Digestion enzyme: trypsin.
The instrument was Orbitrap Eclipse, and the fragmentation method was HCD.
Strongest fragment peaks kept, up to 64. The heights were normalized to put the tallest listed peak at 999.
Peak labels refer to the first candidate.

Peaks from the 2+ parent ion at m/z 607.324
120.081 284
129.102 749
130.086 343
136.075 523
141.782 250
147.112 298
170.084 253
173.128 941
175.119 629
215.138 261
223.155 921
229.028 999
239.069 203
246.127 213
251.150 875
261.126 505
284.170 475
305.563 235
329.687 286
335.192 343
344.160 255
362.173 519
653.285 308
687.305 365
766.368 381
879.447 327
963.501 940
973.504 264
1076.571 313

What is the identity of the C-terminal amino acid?
Lysine, symbol K.

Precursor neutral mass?
The expression (m/z − 1.00728) × 2 evaluates to 1212.633 Da.

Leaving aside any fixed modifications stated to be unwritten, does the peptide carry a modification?
The answer is no.

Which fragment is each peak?
129.102 (y1-H2O); 130.086 (y1-NH3); 147.112 (y1); 223.155 (a2); 251.150 (b2); 329.687 (y6-H2O²⁺); 335.192 (y3); 653.285 (b6); 766.368 (b7); 879.447 (b8); 963.501 (y9); 1076.571 (y10)

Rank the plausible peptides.
HLGTEDIISTK (prob. 0.99)

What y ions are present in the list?
y1, y3, y9 and y10.

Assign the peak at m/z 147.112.
m/z 147.112 corresponds to y1, i.e. the last residue (K), charge 1+.